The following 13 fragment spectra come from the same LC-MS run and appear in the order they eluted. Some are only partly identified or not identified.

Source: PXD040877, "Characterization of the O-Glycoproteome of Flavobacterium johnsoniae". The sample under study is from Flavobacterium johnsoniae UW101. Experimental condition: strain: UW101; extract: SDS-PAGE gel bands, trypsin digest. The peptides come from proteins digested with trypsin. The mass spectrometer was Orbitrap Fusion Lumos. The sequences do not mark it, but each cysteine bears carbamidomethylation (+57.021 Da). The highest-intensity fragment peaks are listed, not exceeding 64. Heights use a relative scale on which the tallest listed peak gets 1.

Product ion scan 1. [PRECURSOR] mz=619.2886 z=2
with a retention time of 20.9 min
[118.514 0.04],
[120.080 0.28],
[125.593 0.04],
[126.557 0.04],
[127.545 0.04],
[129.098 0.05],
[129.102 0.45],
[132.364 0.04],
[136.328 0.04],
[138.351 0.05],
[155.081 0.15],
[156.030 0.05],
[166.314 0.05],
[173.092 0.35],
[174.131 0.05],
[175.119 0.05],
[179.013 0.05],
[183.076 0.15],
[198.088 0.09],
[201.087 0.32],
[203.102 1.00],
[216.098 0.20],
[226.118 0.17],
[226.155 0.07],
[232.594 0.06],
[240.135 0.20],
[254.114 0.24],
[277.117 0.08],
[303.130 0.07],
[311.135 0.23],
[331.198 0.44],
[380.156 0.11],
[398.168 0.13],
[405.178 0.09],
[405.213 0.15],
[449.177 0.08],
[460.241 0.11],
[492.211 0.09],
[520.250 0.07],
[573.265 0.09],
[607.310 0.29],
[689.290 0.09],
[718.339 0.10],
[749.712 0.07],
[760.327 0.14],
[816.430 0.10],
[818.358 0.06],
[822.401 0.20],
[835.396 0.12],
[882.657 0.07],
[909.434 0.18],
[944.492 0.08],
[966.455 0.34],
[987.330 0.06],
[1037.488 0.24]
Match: EAAGSSQFEKPS
ID confidence: high
Also possible: nothing close
Explained intensity: 68%
Backbone bonds with an ion: 8 of 11
Neutral mass: 1236.563 Da
Termini: one end was not made by the enzyme
Stretches of unproven order: E1-A2, S6-Q7, P11-S12
Peaks accounted for: 120.080 imm F | 173.092 a2 | 183.076 b2-H2O | 198.088 int(SQ-H2O) | 201.087 b2 | 203.102 y2 | 216.098 int(SQ) | 226.155 int(KP) | 254.114 b3-H2O | 277.117 int(FE) | 303.130 int(SSQ) | 311.135 b4-H2O | 331.198 y3 | 398.168 b5-H2O | 405.178 int(QFE) | 405.213 int(FEK) | 460.241 y4 | 492.211 int(SQFE) | 607.310 y5 | 718.339 y6-NH3 | 760.327 b8-H2O | 822.401 y7 | 909.434 y8 | 966.455 y9 | 1037.488 y10

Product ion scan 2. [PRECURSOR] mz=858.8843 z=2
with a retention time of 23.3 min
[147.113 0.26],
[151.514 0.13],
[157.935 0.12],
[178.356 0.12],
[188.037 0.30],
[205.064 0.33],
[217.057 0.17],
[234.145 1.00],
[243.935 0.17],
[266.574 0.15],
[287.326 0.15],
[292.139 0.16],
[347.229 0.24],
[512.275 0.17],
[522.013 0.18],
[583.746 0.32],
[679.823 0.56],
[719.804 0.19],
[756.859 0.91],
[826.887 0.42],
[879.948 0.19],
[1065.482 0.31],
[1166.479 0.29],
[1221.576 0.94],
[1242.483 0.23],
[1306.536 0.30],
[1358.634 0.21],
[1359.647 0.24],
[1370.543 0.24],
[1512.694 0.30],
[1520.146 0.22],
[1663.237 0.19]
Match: GM[+15.9949]PGHGVEW[+31.9898]NEQISK
ID confidence: fairly high
Also possible: nothing close
Explained intensity: 62%
Backbone bonds with an ion: 8 of 14
Neutral mass: 1715.754 Da
Stretches of unproven order: G1-M2, P3-G4, G6-V7, E8-E11
Peaks accounted for: 147.113 y1 | 205.064 b2 | 234.145 y2 | 292.139 int(PGH) | 347.229 y3 | 679.823 y11^2 | 756.859 y13^2 | 826.887 p-CH4SO^2 | 1065.482 y8 | 1221.576 y10 | 1242.483 b11 | 1358.634 y11 | 1359.647 y11+i | 1370.543 b12

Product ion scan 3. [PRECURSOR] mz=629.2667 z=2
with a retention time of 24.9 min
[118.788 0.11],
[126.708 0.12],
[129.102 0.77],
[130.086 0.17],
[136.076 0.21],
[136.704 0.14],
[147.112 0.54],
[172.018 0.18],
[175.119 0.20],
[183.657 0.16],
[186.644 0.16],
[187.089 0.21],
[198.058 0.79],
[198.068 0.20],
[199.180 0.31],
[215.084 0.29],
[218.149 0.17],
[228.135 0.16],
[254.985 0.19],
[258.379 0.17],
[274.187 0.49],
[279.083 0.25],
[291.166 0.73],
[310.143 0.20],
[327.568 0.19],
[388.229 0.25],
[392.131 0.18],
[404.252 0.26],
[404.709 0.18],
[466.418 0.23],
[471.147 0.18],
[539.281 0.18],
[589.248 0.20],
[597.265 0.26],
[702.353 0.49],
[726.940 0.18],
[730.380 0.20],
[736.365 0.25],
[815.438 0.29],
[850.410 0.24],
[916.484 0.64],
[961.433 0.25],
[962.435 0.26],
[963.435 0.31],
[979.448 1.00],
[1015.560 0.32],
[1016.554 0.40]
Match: MM[+15.9949]ENNW[+31.9898]LGSK
ID confidence: low
Also possible: M[+15.9949]MENNW[+31.9898]LGSK (low)
Too few site-determining ions to place the modification firmly.
Neutral mass: 1256.519 Da
Peaks accounted for (top candidate): 129.102 y1-H2O | 130.086 y1-NH3 | 147.112 y1 | 215.084 b2-CH4SO | 279.083 b2 | 291.166 y3 | 404.252 y4 | 597.265 p-CH4SO^2 | 736.365 y6 | 850.410 y7 | 961.433 y8-H2O | 962.435 y8-NH3 | 979.448 y8

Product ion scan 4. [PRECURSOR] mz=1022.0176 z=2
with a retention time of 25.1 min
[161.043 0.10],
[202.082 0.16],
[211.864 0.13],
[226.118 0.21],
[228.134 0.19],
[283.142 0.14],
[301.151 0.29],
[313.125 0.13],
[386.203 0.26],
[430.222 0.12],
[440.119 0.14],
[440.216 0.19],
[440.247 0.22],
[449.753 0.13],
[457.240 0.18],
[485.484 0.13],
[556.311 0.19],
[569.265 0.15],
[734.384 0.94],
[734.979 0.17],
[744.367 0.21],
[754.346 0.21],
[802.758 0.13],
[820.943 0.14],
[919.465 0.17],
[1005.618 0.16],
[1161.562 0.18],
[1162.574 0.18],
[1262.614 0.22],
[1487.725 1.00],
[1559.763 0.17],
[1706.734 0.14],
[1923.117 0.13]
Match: VSNIAAPQTGGQGQP[+15.9949]AGGAFAK
ID confidence: very low
Also possible: nothing close
Neutral mass: 2042.021 Da
Peaks accounted for: 202.082 int(SN) | 226.118 int(PQ) | 228.134 int(NI) | 283.142 b3-H2O | 301.151 b3 | 386.203 int(SNIA) | 556.311 b6 | 569.265 int(PQTGGQ) | 734.384 y8 | 744.367 y16^2 | 919.465 y10 | 1161.562 y13 | 1162.574 y13+i | 1262.614 y14 | 1487.725 y16

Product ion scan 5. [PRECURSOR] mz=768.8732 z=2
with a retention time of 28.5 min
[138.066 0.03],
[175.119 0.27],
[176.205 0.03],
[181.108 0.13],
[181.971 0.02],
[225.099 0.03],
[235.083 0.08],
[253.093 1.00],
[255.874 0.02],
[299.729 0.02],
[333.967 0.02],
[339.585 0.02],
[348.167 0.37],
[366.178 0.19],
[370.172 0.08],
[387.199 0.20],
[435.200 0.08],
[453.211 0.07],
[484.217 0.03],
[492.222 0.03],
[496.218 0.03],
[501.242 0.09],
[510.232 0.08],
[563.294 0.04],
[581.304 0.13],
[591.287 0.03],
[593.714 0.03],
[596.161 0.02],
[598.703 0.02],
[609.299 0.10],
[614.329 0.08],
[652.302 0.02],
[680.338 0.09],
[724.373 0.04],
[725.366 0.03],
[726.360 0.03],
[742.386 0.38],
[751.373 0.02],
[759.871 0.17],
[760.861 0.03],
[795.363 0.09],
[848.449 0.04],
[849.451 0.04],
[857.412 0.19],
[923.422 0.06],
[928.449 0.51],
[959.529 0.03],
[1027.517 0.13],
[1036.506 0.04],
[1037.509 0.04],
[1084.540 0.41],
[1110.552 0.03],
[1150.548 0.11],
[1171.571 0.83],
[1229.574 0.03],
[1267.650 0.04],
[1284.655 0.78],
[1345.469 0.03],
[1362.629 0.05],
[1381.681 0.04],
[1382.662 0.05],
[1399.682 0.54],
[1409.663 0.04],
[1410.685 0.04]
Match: HDLSGVADQLNPDR
ID confidence: high
Also possible: nothing close
Explained intensity: 89%
Backbone bonds with an ion: 12 of 13
Neutral mass: 1535.732 Da
Termini: one end was not made by the enzyme
Stretches of unproven order: P12-D13
Peaks accounted for: 175.119 y1 | 225.099 a2 | 235.083 b2-H2O | 253.093 b2 | 348.167 b3-H2O | 366.178 b3 | 370.172 y3-NH3 | 387.199 y3 | 435.200 b4-H2O | 453.211 b4 | 484.217 y4-NH3 | 492.222 b5-H2O | 501.242 y4 | 510.232 b5 | 581.304 a6 | 591.287 b6-H2O | 609.299 b6 | 614.329 y5 | 680.338 b7 | 724.373 y6-H2O | 742.386 y6 | 759.871 p-H2O^2 | 795.363 b8 | 857.412 y7 | 923.422 b9 | 928.449 y8 | 1027.517 y9 | 1036.506 b10 | 1037.509 b10+i | 1084.540 y10 | 1150.548 b11 | 1171.571 y11 | 1284.655 y12 | 1362.629 b13 | 1381.681 y13-H2O | 1382.662 y13-NH3 | 1399.682 y13

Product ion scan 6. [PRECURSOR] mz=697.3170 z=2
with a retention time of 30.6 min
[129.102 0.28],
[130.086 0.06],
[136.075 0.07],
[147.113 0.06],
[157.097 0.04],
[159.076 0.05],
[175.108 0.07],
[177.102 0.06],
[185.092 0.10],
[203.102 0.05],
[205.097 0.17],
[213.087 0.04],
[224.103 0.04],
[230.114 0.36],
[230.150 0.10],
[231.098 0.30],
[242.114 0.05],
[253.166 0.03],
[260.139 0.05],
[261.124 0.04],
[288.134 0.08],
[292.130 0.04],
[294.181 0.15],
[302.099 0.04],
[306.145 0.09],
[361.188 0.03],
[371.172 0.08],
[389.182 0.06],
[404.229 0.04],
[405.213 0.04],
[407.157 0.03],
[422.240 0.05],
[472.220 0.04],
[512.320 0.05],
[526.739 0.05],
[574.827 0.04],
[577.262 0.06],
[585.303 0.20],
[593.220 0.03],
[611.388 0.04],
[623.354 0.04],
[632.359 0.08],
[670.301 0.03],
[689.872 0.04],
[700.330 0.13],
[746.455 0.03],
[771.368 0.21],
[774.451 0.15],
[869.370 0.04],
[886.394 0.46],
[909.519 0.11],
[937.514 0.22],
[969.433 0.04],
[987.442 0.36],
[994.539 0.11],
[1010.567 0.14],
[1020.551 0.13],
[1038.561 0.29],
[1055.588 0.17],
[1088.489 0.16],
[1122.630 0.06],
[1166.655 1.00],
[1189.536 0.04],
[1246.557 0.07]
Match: FGTTTN[+0.9840]ADYQFK
ID confidence: high
Also possible: nothing close
Explained intensity: 41%
Backbone bonds with an ion: 11 of 11
Neutral mass: 1392.619 Da
Stretches of unproven order: none
Peaks accounted for: 129.102 y1-H2O | 130.086 y1-NH3 | 136.075 imm Y | 147.113 y1 | 177.102 a2 | 205.097 b2 | 288.134 b3-H2O | 294.181 y2 | 302.099 int(N[+0.9840]AD) | 306.145 b3 | 389.182 b4-H2O | 404.229 y3-H2O | 405.213 y3-NH3 | 407.157 int(DYQ) | 422.240 y3 | 585.303 y4 | 700.330 y5 | 771.368 y6 | 869.370 y7-NH3 | 886.394 y7 | 969.433 y8-H2O | 987.442 y8 | 1088.489 y9 | 1189.536 y10 | 1246.557 y11

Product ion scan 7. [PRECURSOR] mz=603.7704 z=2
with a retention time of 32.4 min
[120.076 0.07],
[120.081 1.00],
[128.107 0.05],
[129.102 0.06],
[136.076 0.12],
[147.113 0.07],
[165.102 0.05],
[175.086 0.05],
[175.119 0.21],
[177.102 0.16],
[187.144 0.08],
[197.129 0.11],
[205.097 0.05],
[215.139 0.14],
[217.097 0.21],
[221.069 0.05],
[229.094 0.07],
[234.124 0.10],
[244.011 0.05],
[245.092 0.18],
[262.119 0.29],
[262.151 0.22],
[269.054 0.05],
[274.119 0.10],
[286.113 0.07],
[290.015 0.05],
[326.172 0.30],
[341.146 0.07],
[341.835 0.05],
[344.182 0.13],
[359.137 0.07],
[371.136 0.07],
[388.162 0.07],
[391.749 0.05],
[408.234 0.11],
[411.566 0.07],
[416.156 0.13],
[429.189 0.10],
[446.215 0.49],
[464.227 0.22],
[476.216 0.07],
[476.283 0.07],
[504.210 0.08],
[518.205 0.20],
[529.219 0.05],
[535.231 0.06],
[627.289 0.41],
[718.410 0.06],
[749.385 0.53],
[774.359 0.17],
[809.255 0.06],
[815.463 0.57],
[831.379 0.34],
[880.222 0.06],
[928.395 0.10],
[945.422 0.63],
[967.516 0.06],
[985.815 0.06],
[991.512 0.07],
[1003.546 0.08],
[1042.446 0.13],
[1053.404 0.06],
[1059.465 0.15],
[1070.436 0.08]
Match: FNNGFYW[+15.9949]SR
ID confidence: fairly high
Also possible: nothing close
Explained intensity: 55%
Backbone bonds with an ion: 8 of 8
Neutral mass: 1205.526 Da
Stretches of unproven order: none
Peaks accounted for: 120.081 imm F | 136.076 imm Y | 175.119 y1 | 177.102 int(GF-CO) | 205.097 int(GF) | 229.094 int(NN) | 234.124 a2 | 245.092 b2-NH3 | 262.119 b2 | 262.151 y2 | 286.113 int(NNG) | 359.137 b3-NH3 | 416.156 b4-NH3 | 446.215 y3-H2O | 464.227 y3 | 627.289 y4 | 774.359 y5 | 831.379 y6 | 928.395 y7-NH3 | 945.422 y7 | 1042.446 y8-NH3 | 1059.465 y8

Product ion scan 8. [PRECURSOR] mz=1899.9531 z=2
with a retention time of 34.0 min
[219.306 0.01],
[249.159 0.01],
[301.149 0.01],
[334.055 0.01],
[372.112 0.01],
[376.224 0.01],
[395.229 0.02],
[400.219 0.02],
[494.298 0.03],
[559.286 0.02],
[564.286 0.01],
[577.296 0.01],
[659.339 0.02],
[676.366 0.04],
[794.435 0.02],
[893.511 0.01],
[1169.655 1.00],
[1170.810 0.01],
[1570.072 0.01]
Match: no reliable match
Neutral mass: 3797.892 Da

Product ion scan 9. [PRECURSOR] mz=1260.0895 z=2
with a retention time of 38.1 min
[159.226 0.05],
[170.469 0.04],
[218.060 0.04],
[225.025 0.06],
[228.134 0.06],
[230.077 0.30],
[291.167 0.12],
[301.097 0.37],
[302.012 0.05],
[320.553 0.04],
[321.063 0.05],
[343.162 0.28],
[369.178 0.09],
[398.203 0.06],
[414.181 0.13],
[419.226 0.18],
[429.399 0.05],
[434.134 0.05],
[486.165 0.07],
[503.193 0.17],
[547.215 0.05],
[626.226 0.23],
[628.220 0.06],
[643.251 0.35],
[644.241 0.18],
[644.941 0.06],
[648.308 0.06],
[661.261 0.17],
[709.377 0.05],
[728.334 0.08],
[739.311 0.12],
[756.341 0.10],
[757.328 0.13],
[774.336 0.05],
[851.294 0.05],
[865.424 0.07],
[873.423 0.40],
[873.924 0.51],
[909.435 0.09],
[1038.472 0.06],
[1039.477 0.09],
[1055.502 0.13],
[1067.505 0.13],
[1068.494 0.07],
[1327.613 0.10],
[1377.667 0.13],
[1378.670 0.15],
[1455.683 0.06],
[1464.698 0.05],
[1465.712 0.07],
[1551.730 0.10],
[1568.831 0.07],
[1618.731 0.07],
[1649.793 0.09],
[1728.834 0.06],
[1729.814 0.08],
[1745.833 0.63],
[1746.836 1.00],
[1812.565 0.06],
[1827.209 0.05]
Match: DNICGTIPPSSPNVTEEW[+3.9949]VGASGK
ID confidence: very low
Also possible: nothing close
Neutral mass: 2518.164 Da
Peaks accounted for: 218.060 int(CG) | 228.134 int(NI) | 230.077 b2 | 291.167 y3 | 343.162 b3 | 369.178 int(PPSS) | 398.203 int(SPNV) | 419.226 y5 | 486.165 b4-NH3 | 503.193 b4 | 643.251 b6-H2O | 644.241 b6-NH3 | 661.261 b6 | 756.341 b7-H2O | 873.423 y17^2 | 873.924 y17^2+i | 1067.505 y10 | 1377.667 y13 | 1378.670 y13+i | 1464.698 y14 | 1465.712 y14+i | 1551.730 y15 | 1745.833 y17 | 1746.836 y17+i

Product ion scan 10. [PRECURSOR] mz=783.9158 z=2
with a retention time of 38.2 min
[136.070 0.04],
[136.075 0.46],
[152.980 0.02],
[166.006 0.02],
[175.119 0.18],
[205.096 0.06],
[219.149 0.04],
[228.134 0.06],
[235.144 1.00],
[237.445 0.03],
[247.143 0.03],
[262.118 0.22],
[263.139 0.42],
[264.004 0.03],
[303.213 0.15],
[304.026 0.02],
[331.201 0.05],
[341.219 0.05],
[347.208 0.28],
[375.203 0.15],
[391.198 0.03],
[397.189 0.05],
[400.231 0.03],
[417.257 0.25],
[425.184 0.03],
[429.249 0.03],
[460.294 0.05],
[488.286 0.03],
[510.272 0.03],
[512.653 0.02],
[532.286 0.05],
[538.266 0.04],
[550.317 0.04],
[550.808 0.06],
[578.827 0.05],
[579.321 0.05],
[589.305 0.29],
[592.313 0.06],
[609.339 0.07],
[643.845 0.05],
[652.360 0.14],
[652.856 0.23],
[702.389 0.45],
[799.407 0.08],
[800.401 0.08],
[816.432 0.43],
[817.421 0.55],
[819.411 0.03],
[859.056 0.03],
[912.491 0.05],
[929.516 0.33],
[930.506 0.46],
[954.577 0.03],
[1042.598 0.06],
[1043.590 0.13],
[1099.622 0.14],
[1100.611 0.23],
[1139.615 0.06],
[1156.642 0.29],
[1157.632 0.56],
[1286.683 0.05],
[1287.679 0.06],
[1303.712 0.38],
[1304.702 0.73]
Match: YVFGGLIN[+0.9840]LGDNKR
ID confidence: high
Also possible: nothing close
Explained intensity: 72%
Backbone bonds with an ion: 12 of 13
Neutral mass: 1565.817 Da
Stretches of unproven order: Y1-V2
Peaks accounted for: 136.075 imm Y | 175.119 y1 | 205.096 int(FG) | 219.149 int(VF-CO) | 228.134 int(GGL) | 235.144 a2 | 247.143 int(VF) | 262.118 int(FGG) | 263.139 b2 | 303.213 y2 | 341.219 int(GGLI) | 375.203 int(FGGL) | 400.231 y3-NH3 | 417.257 y3 | 532.286 y4 | 550.808 y10^2 | 579.321 y11^2 | 589.305 y5 | 643.845 y12-H2O^2 | 652.856 y12^2 | 702.389 y6 | 799.407 y7-H2O | 800.401 y7-NH3 | 817.421 y7 | 912.491 y8-H2O | 930.506 y8 | 1043.590 y9 | 1100.611 y10 | 1139.615 y11-H2O | 1157.632 y11 | 1286.683 y12-H2O | 1287.679 y12-NH3 | 1304.702 y12

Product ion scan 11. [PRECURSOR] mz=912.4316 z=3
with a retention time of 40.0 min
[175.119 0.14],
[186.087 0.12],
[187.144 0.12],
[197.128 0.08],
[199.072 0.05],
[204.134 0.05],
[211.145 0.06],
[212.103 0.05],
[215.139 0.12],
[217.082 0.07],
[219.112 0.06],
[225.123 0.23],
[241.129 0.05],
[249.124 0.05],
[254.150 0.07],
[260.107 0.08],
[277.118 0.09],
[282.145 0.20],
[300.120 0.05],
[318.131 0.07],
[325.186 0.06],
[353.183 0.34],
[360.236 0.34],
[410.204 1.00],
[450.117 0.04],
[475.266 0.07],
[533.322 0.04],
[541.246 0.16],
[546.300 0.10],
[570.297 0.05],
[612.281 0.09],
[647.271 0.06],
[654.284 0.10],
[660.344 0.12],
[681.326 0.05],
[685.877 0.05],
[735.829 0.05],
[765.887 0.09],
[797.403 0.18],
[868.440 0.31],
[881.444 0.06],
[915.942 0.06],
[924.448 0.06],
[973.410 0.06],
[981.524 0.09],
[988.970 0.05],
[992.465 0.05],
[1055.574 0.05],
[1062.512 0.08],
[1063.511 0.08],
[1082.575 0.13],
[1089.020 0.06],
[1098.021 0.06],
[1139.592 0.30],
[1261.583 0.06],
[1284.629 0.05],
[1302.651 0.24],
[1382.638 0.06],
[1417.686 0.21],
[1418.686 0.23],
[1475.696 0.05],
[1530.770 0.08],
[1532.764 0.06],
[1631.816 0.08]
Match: IE[-18.0106]GAGMAFESETIDYGTIAHNADGKR
ID confidence: fairly high
Also possible: nothing close
Explained intensity: 84%
Backbone bonds with an ion: 22 of 25
Neutral mass: 2734.273 Da
Stretches of unproven order: I1-E2, S10-E11, G24-K25
Peaks accounted for: 175.119 y1 | 186.087 int(NA) | 187.144 int(TI-CO) | 197.128 a2 | 199.072 int(ES-H2O) | 215.139 int(TI) | 217.082 int(ES) | 219.112 int(AF) | 225.123 b2 | 249.124 int(FE-CO) | 254.150 a3 | 260.107 int(AGM) | 277.118 int(FE) | 282.145 b3 | 300.120 int(SET-H2O) | 318.131 int(SET) | 325.186 a4 | 353.183 b4 | 360.236 y3 | 410.204 b5 | 475.266 y4 | 541.246 b6 | 546.300 y5 | 570.297 y11^2 | 612.281 b7 | 660.344 y6 | 765.887 y14^2 | 797.403 y7 | 868.440 y8 | 915.942 y17-NH3^2 | 924.448 y17^2 | 981.524 y9 | 988.970 y18^2 | 1062.512 y19^2 | 1082.575 y10 | 1089.020 y20-H2O^2 | 1098.021 y20^2 | 1139.592 y11 | 1302.651 y12 | 1417.686 y13 | 1418.686 y13+i | 1530.770 y14 | 1631.816 y15

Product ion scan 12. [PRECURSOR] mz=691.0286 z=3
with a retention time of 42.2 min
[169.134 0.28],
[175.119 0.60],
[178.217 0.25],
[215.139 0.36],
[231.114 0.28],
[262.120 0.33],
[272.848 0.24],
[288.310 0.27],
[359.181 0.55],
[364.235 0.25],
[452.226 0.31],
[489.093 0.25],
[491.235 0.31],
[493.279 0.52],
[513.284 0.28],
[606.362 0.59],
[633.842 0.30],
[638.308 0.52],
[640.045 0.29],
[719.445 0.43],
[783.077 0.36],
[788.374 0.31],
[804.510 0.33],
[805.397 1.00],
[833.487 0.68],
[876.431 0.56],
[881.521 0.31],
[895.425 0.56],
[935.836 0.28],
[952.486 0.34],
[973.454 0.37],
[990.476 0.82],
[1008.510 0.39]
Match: EIIHLLNFTNANSLNW[+15.9949]R
ID confidence: medium
Also possible: nothing close
Neutral mass: 2070.064 Da
Peaks accounted for: 175.119 y1 | 215.139 a2 | 262.120 int(NF) | 359.181 y2-H2O | 364.235 int(IIH) | 491.235 y3 | 493.279 b4 | 606.362 b5 | 633.842 b11^2 | 719.445 b6 | 788.374 y6-NH3 | 805.397 y6 | 833.487 b7 | 876.431 y7 | 973.454 y8-NH3 | 990.476 y8

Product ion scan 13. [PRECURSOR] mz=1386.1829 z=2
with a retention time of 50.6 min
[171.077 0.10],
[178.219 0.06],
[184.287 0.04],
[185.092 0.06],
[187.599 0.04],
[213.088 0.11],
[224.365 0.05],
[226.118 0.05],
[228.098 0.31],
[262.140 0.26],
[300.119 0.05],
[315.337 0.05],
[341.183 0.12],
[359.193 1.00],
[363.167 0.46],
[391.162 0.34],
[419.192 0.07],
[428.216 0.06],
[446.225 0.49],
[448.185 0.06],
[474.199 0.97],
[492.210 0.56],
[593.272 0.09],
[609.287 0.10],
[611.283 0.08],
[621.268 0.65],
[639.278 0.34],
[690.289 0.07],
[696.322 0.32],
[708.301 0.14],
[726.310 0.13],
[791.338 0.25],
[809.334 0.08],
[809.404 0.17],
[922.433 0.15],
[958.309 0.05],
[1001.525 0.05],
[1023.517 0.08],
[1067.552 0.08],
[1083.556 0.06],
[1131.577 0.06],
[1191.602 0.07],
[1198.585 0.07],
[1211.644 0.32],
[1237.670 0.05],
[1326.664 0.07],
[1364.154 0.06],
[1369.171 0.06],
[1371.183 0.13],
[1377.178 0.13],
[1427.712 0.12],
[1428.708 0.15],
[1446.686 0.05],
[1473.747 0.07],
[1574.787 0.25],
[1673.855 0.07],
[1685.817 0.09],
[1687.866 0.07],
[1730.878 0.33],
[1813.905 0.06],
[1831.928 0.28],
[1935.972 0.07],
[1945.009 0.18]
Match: [+26.0157]-SGGYTFSTLTGVFTDRFVLSYSPDK
ID confidence: fairly high
Also possible: nothing close
Explained intensity: 82%
Backbone bonds with an ion: 20 of 24
Neutral mass: 2770.351 Da
Stretches of unproven order: S1-G2, R16-V18, D24-K25
Peaks accounted for: 171.077 b2 | 185.092 int(SP) | 213.088 int(PD) | 228.098 b3 | 262.140 y2 | 300.119 int(SPD) | 341.183 y3-H2O | 359.193 y3 | 363.167 a4 | 391.162 b4 | 428.216 y4-H2O | 446.225 y4 | 474.199 b5-H2O | 492.210 b5 | 609.287 y5 | 611.283 a6 | 621.268 b6-H2O | 639.278 b6 | 696.322 y6 | 708.301 b7-H2O | 726.310 b7 | 809.404 y7 | 922.433 b9-H2O | 1131.577 y20-H2O^2 | 1198.585 b22-NH3^2 | 1211.644 y10 | 1326.664 y11 | 1377.178 p-H2O^2 | 1427.712 y12 | 1428.708 y12+i | 1574.787 y13 | 1673.855 y14 | 1730.878 y15 | 1813.905 y16-H2O | 1831.928 y16 | 1945.009 y17